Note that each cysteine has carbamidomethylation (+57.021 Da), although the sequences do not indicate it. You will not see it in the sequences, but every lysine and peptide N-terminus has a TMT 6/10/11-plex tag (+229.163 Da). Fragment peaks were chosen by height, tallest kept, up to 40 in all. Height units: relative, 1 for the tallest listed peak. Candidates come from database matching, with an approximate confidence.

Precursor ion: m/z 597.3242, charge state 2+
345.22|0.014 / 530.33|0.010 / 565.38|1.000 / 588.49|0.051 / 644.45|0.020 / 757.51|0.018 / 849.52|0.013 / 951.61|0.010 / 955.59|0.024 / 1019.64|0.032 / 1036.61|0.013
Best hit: DLSVLM[Oxidation]DR
Conf.: 0.90
Theoretical neutral mass: 1192.6325 Da
Explained intensity: 12%
Bond coverage: 4 of 7
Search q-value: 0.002
Species: Homo sapiens
Observed mass: 1192.634 Da
Identified fragments:
- b1, 345.22
- precursor-H2O^2+, 588.49
- b4, 644.45
- b5, 757.51
- y7, 849.52
- b7, 1019.64

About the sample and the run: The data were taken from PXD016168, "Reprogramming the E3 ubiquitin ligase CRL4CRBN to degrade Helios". Sample from Homo sapiens. Sample conditions: run type: fraction series; strain: Jurkat; material: cells; health: T-cell acute lymphoblastic leukemia cell line; time: 4 hours; tmt channels: vehicle (DMSO) x3, ALV1 1 µM, ALV2 1 µM; fraction: 12. Enzyme: trypsin. Instrument: Orbitrap Fusion Lumos, CID. The fragment scans are low resolution (about ±0.5 m/z).